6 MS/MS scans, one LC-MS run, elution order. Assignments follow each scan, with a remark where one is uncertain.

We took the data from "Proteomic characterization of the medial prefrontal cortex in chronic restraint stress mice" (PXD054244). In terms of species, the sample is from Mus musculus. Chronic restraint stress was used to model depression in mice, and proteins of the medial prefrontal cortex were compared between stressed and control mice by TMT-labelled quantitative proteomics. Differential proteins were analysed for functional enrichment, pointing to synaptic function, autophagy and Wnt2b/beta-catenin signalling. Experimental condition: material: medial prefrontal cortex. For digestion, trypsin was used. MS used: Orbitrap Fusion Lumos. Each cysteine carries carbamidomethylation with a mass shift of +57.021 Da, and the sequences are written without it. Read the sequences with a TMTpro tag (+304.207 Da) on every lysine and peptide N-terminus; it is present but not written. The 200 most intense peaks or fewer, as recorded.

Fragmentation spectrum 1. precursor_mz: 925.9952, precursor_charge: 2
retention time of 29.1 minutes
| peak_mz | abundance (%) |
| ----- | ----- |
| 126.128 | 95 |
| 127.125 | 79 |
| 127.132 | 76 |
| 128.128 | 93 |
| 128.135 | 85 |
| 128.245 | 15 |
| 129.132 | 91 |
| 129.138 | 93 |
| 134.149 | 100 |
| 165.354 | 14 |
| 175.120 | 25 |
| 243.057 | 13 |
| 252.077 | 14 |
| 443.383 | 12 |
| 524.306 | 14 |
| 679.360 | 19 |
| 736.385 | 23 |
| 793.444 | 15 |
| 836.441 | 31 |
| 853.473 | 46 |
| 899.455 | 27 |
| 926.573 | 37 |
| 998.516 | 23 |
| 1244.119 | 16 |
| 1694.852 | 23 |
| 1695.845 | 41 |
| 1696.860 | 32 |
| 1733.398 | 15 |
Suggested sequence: SGETGYVPPAYLHR [probable, 90%]
Calculated mass: 1849.9647 Da
From protein: NCK-interacting protein with SH3 domain (Nckipsd, Q9ESJ4)
Precursor neutral mass: 1849.976 Da
Fragment matches:
126.128	reporter
127.125	reporter
127.132	reporter
128.128	reporter
128.135	reporter
129.132	reporter
129.138	reporter
134.149	reporter
175.120	y1
679.360	b4
736.385	b5
836.441	y7-NH3
853.473	y7
899.455	b6
998.516	b7

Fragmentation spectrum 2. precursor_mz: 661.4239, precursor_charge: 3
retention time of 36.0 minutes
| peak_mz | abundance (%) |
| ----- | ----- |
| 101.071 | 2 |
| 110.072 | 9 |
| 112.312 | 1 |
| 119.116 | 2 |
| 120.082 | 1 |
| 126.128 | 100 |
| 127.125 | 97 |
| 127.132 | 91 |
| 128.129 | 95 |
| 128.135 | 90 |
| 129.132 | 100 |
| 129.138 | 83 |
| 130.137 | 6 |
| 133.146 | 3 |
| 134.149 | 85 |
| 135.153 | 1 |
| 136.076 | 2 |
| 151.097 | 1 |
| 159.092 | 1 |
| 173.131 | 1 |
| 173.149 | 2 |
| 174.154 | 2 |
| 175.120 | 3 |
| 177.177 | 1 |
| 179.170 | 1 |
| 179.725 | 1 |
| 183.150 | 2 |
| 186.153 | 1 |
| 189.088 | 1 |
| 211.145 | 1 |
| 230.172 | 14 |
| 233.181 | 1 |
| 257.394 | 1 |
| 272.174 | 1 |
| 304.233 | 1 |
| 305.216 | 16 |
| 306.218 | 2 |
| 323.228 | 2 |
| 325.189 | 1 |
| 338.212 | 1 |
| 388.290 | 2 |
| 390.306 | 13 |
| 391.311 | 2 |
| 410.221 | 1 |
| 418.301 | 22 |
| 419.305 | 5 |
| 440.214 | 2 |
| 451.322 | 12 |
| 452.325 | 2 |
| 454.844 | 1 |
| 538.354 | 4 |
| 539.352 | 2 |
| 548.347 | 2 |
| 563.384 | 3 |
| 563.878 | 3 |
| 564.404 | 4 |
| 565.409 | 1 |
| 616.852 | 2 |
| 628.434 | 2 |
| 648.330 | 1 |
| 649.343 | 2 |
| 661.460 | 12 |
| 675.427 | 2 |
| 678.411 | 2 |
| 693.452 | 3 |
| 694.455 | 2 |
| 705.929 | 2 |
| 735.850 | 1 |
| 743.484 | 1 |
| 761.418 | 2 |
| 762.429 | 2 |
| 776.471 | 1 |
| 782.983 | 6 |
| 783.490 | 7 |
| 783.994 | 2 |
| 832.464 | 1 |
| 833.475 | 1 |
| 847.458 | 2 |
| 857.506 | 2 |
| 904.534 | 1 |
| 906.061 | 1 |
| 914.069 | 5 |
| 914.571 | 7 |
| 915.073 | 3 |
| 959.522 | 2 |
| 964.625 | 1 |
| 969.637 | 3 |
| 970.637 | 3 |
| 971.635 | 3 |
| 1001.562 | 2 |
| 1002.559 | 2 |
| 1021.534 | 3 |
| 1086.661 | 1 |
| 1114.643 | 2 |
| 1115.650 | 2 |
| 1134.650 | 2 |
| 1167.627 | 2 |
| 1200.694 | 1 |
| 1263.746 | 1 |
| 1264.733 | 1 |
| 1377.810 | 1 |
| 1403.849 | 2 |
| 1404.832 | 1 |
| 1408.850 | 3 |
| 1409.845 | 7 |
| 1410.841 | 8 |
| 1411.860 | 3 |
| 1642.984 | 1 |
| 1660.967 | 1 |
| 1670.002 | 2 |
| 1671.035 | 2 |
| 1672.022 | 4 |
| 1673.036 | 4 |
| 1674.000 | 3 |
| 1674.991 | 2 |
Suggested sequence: LPLNDKEIK [secure, 99%]
Calculated mass: 1981.2393 Da
From protein: Nesprin-1 (Syne1, Q6ZWR6)
Precursor neutral mass: 1981.250 Da
Fragment matches:
126.128	reporter
127.125	reporter
127.132	reporter
128.129	reporter
128.135	reporter
129.132	reporter
129.138	reporter
130.137	reporter
133.146	reporter
134.149	reporter
135.153	reporter
305.216	whole tag
306.218	whole tag isotope
325.189	int. PLN
390.306	a1
391.311	a1 isotope
418.301	b1
419.305	b1 isotope
440.214	int. PLND
451.322	y1
452.325	y1 isotope
563.384	y4²⁺
564.404	y2
565.409	y2 isotope
628.434	b3
675.427	y3-H2O
693.452	y3
694.455	y3 isotope
782.983	y8²⁺
783.490	y8²⁺ isotope
783.994	y8²⁺ 2nd isotope
857.506	b5
1001.562	int. PLNDKE
1002.559	int. PLNDKE isotope

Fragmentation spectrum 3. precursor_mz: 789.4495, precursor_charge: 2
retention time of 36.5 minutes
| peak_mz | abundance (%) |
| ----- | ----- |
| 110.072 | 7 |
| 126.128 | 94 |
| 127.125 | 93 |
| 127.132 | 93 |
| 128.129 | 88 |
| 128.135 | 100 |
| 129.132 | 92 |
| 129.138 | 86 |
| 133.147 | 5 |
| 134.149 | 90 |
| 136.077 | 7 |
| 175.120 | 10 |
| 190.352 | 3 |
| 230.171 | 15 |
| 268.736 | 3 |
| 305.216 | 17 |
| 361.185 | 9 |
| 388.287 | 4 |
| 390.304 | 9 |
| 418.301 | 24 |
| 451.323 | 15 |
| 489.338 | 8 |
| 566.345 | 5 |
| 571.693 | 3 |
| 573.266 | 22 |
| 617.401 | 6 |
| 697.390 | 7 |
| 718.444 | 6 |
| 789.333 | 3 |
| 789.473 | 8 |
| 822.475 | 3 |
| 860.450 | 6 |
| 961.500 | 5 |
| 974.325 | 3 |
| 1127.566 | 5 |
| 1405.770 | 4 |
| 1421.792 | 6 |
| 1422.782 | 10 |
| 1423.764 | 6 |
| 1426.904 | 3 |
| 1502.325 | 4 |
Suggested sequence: LAQTYMDK [secure, 99%]
Calculated mass: 1576.8780 Da
From protein: Amyloid protein-binding protein 2 (Appbp2, Q9DAX9)
Precursor neutral mass: 1576.884 Da
Fragment matches:
126.128	reporter
127.125	reporter
127.132	reporter
128.129	reporter
128.135	reporter
129.132	reporter
129.138	reporter
133.147	reporter
134.149	reporter
136.077	Y immonium
305.216	whole tag
390.304	a1
418.301	b1
451.323	y1
489.338	b2
566.345	y2
617.401	b3
697.390	y3
718.444	b4
860.450	y4
961.500	y5
1127.566	b7

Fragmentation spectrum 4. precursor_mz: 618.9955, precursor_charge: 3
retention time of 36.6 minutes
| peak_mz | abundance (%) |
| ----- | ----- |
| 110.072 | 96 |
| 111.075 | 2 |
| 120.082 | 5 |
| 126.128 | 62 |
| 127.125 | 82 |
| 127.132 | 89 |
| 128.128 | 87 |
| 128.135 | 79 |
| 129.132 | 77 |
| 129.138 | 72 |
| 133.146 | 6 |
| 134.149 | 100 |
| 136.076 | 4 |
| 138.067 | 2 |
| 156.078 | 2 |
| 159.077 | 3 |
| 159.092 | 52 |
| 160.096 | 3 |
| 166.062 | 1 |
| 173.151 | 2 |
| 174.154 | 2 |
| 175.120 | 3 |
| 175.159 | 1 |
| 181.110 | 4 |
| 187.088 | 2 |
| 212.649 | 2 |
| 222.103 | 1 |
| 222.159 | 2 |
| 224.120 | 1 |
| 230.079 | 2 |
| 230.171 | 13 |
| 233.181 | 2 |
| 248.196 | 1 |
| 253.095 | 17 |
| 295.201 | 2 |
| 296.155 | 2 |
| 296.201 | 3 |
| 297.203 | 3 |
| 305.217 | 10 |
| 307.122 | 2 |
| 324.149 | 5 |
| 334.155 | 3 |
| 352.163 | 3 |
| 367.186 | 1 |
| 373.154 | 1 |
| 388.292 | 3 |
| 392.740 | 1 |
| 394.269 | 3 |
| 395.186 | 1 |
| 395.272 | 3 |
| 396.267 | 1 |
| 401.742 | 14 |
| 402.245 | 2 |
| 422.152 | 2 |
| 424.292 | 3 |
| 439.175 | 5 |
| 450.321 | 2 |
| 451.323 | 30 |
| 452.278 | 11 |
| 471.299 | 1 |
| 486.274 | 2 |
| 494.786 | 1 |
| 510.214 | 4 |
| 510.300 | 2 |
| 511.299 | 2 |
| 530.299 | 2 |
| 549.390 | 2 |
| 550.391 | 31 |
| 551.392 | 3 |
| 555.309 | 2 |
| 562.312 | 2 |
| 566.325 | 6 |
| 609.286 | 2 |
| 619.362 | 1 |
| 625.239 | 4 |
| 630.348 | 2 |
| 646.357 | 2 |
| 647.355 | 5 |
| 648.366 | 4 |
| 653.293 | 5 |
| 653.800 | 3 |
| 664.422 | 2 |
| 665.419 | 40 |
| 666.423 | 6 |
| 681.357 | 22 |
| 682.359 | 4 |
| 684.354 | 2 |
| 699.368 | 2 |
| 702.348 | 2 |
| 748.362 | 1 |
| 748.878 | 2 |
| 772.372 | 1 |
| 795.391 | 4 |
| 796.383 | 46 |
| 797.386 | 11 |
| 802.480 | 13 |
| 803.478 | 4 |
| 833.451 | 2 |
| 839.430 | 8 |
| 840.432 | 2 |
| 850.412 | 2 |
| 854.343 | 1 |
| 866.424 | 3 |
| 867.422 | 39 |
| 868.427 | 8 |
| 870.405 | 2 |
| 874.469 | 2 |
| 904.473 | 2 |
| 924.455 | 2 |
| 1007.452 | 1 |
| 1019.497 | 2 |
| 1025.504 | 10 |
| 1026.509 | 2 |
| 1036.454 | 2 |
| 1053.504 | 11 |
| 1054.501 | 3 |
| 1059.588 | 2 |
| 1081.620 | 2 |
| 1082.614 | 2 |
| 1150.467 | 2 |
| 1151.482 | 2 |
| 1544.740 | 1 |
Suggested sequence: TCTEWAGFFK [uncertain, 40%]
Precursor neutral mass: 1853.965 Da
Fragment matches:
120.082	F immonium
126.128	reporter
127.125	reporter
127.132	reporter
128.128	reporter
128.135	reporter
129.132	reporter
129.138	reporter
133.146	reporter
134.149	reporter
159.092	W immonium
160.096	W immonium isotope
305.217	whole tag
352.163	int. GFF
401.742	y4²⁺
402.245	y4²⁺ isotope
451.323	y1
530.299	y6²⁺
796.383	b4
797.386	b4 isotope
802.480	y4
803.478	y4 isotope
1025.504	a6
1026.509	a6 isotope
1053.504	b6
1054.501	b6 isotope
1059.588	y6

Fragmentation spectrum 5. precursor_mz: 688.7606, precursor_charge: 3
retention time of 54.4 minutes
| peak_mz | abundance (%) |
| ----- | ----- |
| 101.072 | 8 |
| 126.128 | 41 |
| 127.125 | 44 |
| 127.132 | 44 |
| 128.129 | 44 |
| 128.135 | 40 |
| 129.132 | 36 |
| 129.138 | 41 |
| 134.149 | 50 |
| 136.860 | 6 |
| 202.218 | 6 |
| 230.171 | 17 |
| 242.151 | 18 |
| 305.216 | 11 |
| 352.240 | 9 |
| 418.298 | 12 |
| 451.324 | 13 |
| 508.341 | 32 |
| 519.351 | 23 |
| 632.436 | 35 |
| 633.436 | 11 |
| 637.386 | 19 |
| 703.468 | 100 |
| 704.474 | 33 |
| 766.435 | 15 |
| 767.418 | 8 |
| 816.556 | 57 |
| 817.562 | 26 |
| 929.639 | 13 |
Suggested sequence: ITIAILQLQEEGK [secure, 99%]
Calculated mass: 2063.2487 Da
Precursor neutral mass: 2063.260 Da
Fragment matches:
101.072	Q immonium
126.128	reporter
127.125	reporter
127.132	reporter
128.129	reporter
128.135	reporter
129.132	reporter
129.138	reporter
134.149	reporter
242.151	int. LQ
305.216	whole tag
418.298	b1
451.324	y1
508.341	y2
519.351	b2
632.436	b3
633.436	b3 isotope
637.386	y3
703.468	b4
704.474	b4 isotope
766.435	y4
816.556	b5
817.562	b5 isotope
929.639	b6

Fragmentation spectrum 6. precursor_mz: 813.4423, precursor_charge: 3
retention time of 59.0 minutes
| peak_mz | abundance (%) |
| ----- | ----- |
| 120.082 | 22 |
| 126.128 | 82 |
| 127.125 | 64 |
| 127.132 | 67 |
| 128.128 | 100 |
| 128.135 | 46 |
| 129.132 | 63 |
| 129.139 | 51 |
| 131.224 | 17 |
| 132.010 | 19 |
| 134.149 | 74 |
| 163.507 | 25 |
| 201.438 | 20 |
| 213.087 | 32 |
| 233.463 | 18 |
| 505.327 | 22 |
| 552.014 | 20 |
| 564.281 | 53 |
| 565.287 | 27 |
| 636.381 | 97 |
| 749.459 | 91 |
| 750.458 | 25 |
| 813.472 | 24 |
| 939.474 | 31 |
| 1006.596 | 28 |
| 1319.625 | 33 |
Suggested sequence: SLMILSGLPAPDFIDYPER [probable, 90%]
Calculated mass: 2437.2888 Da
From protein: Probable E3 ubiquitin-protein ligase MID2 (Mid2, Q9QUS6)
Precursor neutral mass: 2437.305 Da
Fragment matches:
120.082	F immonium
126.128	reporter
127.125	reporter
127.132	reporter
128.128	reporter
128.135	reporter
129.132	reporter
129.139	reporter
134.149	reporter
213.087	int. PD
505.327	b2
564.281	y4
565.287	y4 isotope
636.381	b3
749.459	b4
750.458	b4 isotope
939.474	y7
1006.596	b7
1319.625	y11